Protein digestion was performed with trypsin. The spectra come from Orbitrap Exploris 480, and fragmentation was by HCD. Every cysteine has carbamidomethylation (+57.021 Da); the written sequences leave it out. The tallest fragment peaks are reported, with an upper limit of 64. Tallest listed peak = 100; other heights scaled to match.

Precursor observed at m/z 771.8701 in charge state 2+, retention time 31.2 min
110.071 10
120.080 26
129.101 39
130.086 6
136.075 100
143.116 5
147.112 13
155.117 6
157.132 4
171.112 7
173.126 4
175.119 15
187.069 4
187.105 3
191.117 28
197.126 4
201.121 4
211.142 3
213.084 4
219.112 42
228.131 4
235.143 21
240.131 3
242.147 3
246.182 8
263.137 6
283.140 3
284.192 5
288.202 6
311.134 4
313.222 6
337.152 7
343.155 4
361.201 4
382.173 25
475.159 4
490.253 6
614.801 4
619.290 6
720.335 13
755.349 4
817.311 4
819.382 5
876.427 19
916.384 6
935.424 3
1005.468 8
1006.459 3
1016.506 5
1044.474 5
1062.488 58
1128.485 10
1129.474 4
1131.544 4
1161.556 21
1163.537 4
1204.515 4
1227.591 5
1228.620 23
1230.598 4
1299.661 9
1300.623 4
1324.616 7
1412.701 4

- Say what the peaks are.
  147.112	y1 +K
246.182	y2 +V
490.253	y4 +ED
619.290	y5 +E
720.335	y6 +T
876.427	y8 +GV
1005.468	y9 +E
1062.488	y10 +G
1161.556	y11 +V
1324.616	y12 +Y
219.112	b2 +AF
382.173	b3 +Y
129.101	y1-H2O
130.086	y1-NH3
1044.474	y10-H2O
191.117	a2
173.126	int VT-CO
187.069	int GE
201.121	int VT
235.143	int YV-CO
263.137	int YV
311.134	int FY
120.080	imm. F
136.075	imm. Y

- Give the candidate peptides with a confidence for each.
  1. AFYVGEGVTEEDVK | very high

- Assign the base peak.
  That peak, m/z 136.075, is imm. Y: the immonium ion of tyrosine.

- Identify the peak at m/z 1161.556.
  Ion: y11. m/z: 1161.556. Corresponds to the last 11 residues (VGEGVTEEDVK), charge 1+.